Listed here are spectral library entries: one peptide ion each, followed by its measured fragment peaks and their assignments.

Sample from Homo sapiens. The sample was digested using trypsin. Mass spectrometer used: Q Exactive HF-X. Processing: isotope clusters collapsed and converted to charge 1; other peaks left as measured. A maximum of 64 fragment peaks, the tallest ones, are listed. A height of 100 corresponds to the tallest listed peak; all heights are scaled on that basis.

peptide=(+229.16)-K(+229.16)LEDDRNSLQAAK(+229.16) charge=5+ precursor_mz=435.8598
101.0711 13 immonium Q
110.0715 14
120.0810 5
158.0929 3
175.1194 13
214.5580 6
214.5664 3
215.9707 8
224.1607 3 y2^2+
230.1708 41 cleaved tag
248.1814 4
257.1716 4
257.6735 5
288.2042 4
306.2000 7
331.2550 3
336.7633 3
376.2766 93 y1
416.2619 5
432.4812 3
432.6824 3
447.3138 41 y2
500.8184 3
518.3512 25 y3
558.3005 3
559.4341 6 a1
577.3292 3
585.3396 10
587.4299 7 b1
610.3883 3
628.4002 3 y4-H2O
629.3833 4 y4-NH3
700.5137 4 b2
715.4097 3
716.4087 3
717.4167 5
829.5554 5 b3
944.5829 29 b4
1001.1308 3
1011.6533 5
1059.6113 12 b5
1076.6361 3
1215.7120 12 b6
1301.7614 8 a7
1312.7277 10 b7-NH3
1329.7552 17 b7
1346.7542 4
1388.7927 100 a8
1390.7751 4
1398.7784 20 b8-H2O
1399.7612 3 b8-NH3
1416.7882 62 b8
1471.8646 8
1483.8676 3
1501.8765 76 a9
1529.8748 23 b9
1546.8990 41
1629.9354 32
1640.9089 3 b10-NH3
1658.9338 37
1683.9476 17
1700.9736 6
1741.9313 5
1742.2001 3
Posterior probability: 99%

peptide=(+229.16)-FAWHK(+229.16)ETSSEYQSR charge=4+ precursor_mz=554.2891
102.0552 4 immonium E
110.0715 39 immonium H
136.0761 13 immonium Y
155.1264 3
156.1234 3
158.0928 4 y1-NH3
159.0921 13 immonium W
173.1501 5
175.1194 12 y1
186.1535 3
188.1602 3
214.9289 4
222.1032 8
230.1709 92 cleaved tag
234.1032 3
262.1517 3 y2
292.1300 3
313.2446 5
315.2600 4
330.2715 6
343.2552 5
349.2444 3 a1
373.1839 4 y3-NH3
376.2766 7
376.8962 3 b5^3+
377.2414 11 b1
386.2612 3
390.2108 5 y3
420.2812 4 a2
438.2664 3
448.2770 28 b2
465.3038 3
471.3143 4
472.3030 14
487.3089 3
515.8190 3
520.3310 5
522.3256 5
606.3609 9 a3
634.3564 16 b3
653.3936 4
682.3165 5 y5
698.3989 5
720.4478 7
726.3947 10
743.4214 33 a4
769.3501 7 y6
771.4165 9 b4
856.3826 8 y7
958.4335 3
1086.4713 5 y9
1129.6790 3
1230.7267 4
1257.7170 9 b6
1319.7899 5
1340.7546 3 b7-H2O
1348.7836 3
1352.8080 3
1358.7671 3 b7
1432.8759 6
1443.7313 8 y10
1504.9135 40
1507.9225 30
1662.0396 100
Posterior probability: 99%

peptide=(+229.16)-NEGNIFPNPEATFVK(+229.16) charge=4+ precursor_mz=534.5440
102.0551 4 immonium E
103.0544 5
110.0715 7
120.0810 100 immonium F
133.0433 3
136.0760 6
159.0921 3
167.0818 7
175.1194 4
183.1134 2
184.1085 6 internal PN-CO
195.0768 4
199.1081 9 internal PE-CO
212.1034 28 internal PN
214.3314 2
214.3410 2
219.1496 3
221.1292 4
227.1031 19 internal PE
230.1708 29 cleaved tag
248.1812 3
298.1413 18 internal PEA
339.2140 2
341.1454 3 internal NPE
344.2140 11 b1
359.1721 2 internal FPN
376.2766 70 y1
381.1776 9
399.1880 3 internal PEAT
410.2047 2
421.1725 4
438.1991 5 internal PNPE
445.2616 2 a2
464.2709 2
473.2565 12 b2
475.3452 52 y2
509.2362 2 internal PNPEA
524.3069 2
527.3745 2
530.2783 16 b3
599.2996 3
616.3265 16 a4
622.4139 21 y3
644.3218 95 b4
723.4623 11 y4
729.4117 19 a5
757.4061 38 b5
776.4897 3 y5-H2O
777.4012 2
794.4987 11 y5
876.4778 3 a6
887.4496 2 b6-NH3
904.4747 16 b6
923.5410 2 y6
1003.5910 4
1020.5950 12 y7
1045.6309 6
1115.5702 4 b8
1158.7148 2
1215.7394 4
1284.7604 4
1347.7742 7
1375.7688 6
1603.0288 10
Posterior probability: 99%

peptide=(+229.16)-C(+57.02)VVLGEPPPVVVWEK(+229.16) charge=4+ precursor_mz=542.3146
102.0552 19 immonium E
110.0715 11
120.0811 49
132.0812 7
136.0761 15
138.0918 16
151.0871 11
159.0922 43 immonium W
167.1184 7 internal PP-CO
169.1341 10 internal PV-CO
170.0453 7
170.0605 12
175.1195 14
187.0719 12 internal GE
187.0871 6
195.1134 20 internal PP
197.1290 15 internal PV
214.3173 7
221.1292 70
230.1710 38 cleaved tag
231.1415 12
236.1401 39
256.1503 100
266.1871 6
280.6760 6
288.2039 39
289.1719 15
294.1820 14 internal PPV
296.1978 12 internal PVV
298.1406 12
337.6902 7 y3-NH3^2+
362.2071 6 a1
363.2400 15
365.2558 9
376.2768 68 y1
390.2020 36 b1
391.2351 27 internal PPPV
393.2514 20 internal PPVV
403.2312 7
424.2403 24
457.2620 20
461.2756 15 a2
462.3082 8
487.3096 8 y2-H2O
489.2696 80 b2
490.3039 16 internal PPPVV
492.3194 6 internal PPVVV
505.3196 56 y2
560.3448 9 a3
576.3563 9
588.3395 72 b3
603.3583 6
604.3538 18
621.3046 13
691.4000 51 y3
701.4240 28 b4
758.4454 24 b5
768.3727 8
790.4692 22 y4
859.4941 9 a6
887.4887 49 b6
889.5416 7 y5
1085.6613 10 y7
1182.7119 23 y8
Posterior probability: 99%